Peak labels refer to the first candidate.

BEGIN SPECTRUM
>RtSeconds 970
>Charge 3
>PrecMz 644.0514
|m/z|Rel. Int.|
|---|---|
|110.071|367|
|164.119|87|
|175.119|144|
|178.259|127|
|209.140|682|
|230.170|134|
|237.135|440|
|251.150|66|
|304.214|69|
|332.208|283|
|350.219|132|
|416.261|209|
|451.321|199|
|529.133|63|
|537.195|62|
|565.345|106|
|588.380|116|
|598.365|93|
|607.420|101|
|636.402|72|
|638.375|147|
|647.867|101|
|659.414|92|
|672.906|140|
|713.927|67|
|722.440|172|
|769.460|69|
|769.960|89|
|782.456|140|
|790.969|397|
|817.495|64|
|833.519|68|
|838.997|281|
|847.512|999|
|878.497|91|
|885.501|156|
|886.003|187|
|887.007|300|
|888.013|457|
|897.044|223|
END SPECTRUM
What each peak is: 175.119: y1 +R, 607.420: y2 +K[TMTpro], 304.214: y2++, 833.519: y4 +PE, 672.906: y8++, 722.440: y9++ +V, 790.969: y10++ +H, 847.512: y11++ +L, 565.345: y11+++, 897.044: y12++ +V, 598.365: y12+++, 237.135: b2 +HV, 350.219: b3 +L, 713.927: y9-NH3++, 782.456: y10-NH3++, 838.997: y11-NH3++, 332.208: b3-H2O, 209.140: a2, 638.375: precursor-NH3+++, 251.150: int. LH, 110.071: imm(H)
Candidate sequences: {"HVLHVQLNRPEK[TMTpro]R": "high, 99%"}
Chemical formula: C79[13C]7H145N27[15N]2O21
Calculated mass: 1929.1345 Da
Share of listed intensity explained: 66%
Protein's organism: Mus musculus
Residues whose order the peaks leave open: Q6-R9, P10-E11

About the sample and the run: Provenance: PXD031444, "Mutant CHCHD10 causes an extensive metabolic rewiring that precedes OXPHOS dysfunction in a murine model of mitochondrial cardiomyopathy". The biological source of the sample is Mus musculus. Recorded for this sample: material: heart. The peptides result from digestion with trypsin. These are HCD spectra acquired on Orbitrap Fusion Lumos.